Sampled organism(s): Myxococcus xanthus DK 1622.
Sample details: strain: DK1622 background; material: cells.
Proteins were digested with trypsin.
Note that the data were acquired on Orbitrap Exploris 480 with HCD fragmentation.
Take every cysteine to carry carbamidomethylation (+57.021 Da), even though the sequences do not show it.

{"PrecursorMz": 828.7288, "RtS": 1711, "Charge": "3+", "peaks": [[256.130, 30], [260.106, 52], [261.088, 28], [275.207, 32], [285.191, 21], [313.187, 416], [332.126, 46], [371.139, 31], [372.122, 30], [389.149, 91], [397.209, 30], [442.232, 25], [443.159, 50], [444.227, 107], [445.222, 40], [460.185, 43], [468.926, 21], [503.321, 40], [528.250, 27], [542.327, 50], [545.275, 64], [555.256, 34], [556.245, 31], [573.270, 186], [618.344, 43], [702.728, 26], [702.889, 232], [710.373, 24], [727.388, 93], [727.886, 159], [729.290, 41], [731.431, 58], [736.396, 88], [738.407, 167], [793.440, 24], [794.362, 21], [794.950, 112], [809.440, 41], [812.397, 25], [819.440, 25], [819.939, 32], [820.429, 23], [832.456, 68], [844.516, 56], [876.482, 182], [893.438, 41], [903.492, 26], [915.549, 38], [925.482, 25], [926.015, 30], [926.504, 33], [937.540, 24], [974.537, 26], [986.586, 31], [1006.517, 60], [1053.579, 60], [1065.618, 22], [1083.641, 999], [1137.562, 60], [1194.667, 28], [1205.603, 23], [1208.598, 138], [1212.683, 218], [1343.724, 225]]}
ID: TQEDPASPADPAVCAAAPFEVNVK
Match probability: 60%
Observed mass: 2483.165 Da
Peak annotations: y14-H2O²⁺ 727.89, y7 832.46, y8 903.49, y9 974.54, y11 1205.60
Likely co-fragmented peptide: VLEAEHDVLMAPGTVYIAPSGSHLLVRPEGR (4+, m/z 829.19): b8 893.44, b9 1006.52, b10 1137.56, b11 1208.60